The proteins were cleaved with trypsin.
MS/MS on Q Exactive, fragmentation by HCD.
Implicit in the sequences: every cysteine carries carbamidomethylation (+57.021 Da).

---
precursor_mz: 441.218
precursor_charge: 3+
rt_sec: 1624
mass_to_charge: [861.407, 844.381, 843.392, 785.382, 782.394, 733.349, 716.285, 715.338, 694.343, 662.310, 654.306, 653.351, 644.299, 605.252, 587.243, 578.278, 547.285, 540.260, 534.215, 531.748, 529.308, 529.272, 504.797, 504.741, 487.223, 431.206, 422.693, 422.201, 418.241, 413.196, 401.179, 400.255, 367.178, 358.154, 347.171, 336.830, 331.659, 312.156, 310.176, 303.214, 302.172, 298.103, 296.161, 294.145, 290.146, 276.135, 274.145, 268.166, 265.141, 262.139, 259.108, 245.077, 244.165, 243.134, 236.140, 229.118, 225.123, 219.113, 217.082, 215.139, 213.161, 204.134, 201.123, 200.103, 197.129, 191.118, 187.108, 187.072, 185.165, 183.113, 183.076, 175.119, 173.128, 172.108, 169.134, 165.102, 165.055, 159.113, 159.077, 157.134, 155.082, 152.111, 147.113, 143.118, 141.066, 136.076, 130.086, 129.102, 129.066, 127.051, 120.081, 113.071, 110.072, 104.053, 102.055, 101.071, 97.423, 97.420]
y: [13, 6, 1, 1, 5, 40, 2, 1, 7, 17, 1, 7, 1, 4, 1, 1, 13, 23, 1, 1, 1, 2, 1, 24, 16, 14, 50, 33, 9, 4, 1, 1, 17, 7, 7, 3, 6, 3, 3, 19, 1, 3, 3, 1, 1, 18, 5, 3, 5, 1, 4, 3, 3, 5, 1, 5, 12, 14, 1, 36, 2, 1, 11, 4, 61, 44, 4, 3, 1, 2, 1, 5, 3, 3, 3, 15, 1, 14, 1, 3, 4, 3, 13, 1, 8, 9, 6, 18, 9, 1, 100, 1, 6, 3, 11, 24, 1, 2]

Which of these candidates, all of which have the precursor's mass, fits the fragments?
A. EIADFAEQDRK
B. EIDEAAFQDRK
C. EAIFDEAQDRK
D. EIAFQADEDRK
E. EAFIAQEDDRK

D, which is EIAFQADEDRK. Match counts for b and y ions: 7 for A, 7 for B, 7 for C, 15 for D and 8 for E.

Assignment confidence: confident, 99%
Matched peaks: imm. F at 120.08, y7-NH3++ at 422.69, internal-AF-CO at 191.12, y6 at 733.35, a2 at 215.14, y7-H2O++ at 422.20, y8++ at 504.74, imm. Q at 101.07, y9++ at 540.26, y2 at 303.21, internal-FQ at 276.14, y1-H2O at 129.10, y6++ at 367.18, y5 at 662.31, y7++ at 431.21, internal-AF at 219.11, y4 at 547.29, y7 at 861.41, y1 at 147.11, b2-H2O at 225.12, a1 at 102.06, y3 at 418.24, internal-AFQ at 347.17, y1-NH3 at 130.09, y7-NH3 at 844.38, y5++ at 331.66, b2 at 243.13, y4++ at 274.15, y4-H2O++ at 265.14, internal-QA at 200.10, b3-H2O at 296.16, internal-QA-CO at 172.11, internal-AD at 187.07, internal-DE at 245.08, y8+++ at 336.83, y2++ at 152.11, y4-H2O at 529.27, internal-AD-CO at 159.08, y5-H2O at 644.30, internal-DE-CO at 217.08, y7-H2O at 843.39, internal-EDR at 401.18, y9-NH3++ at 531.75, y6-H2O at 715.34